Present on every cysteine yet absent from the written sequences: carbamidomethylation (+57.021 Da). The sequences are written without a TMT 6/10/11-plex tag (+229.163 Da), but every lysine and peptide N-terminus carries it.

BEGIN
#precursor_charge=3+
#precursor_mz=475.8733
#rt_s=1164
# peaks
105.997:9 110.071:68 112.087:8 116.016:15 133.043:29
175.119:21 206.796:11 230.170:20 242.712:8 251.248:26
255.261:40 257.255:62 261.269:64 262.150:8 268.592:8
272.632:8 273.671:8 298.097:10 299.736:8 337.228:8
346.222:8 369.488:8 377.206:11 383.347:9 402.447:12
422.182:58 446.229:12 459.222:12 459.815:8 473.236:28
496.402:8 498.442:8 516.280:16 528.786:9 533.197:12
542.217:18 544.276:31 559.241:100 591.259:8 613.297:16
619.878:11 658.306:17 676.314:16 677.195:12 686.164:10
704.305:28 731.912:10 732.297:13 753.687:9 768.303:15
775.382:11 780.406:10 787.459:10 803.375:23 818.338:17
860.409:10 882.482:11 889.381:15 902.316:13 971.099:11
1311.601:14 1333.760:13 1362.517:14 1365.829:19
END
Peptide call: M(ox)CACVHCSR
Confidence in the match: high
Other possibilities: n/a
Modifications: oxidation on M1
Formula: C51[13C]4H93N18[15N]O17S4
Theoretical neutral mass: 1424.5984 Da
Intensity explained: 44%
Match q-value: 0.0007
Organism: Mytilus galloprovincialis
Precursor neutral mass: 1424.598 Da
Residues the ladder does not order: none
Peak labels:
Imm-H	110.071
Imm-R-NH3	112.087
Imm-C(cam)	133.043
y1+	175.119
intact tag	230.170
y2+	262.150
b1+	377.206
y3+	422.182
b2-CH4SO+	473.236
y4-NH3+	542.217
b3-CH4SO+	544.276
y4+	559.241
y5+	658.306
b4-CH4SO+	704.305
b4+	768.303
b5-CH4SO+	803.375
y6+	818.338
y7+	889.381

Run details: This sample is of Mytilus galloprovincialis origin. Sample details: run type: fraction series; material: gills; mixed conditions: control, solvent control (acetone) and TDCPP 10 µg/L at 7 and 28 days; extract: high pH reversed-phase peptide fraction; fraction: fraction 7. Proteolysis was carried out with trypsin. The instrument in this experiment was LTQ Orbitrap Elite.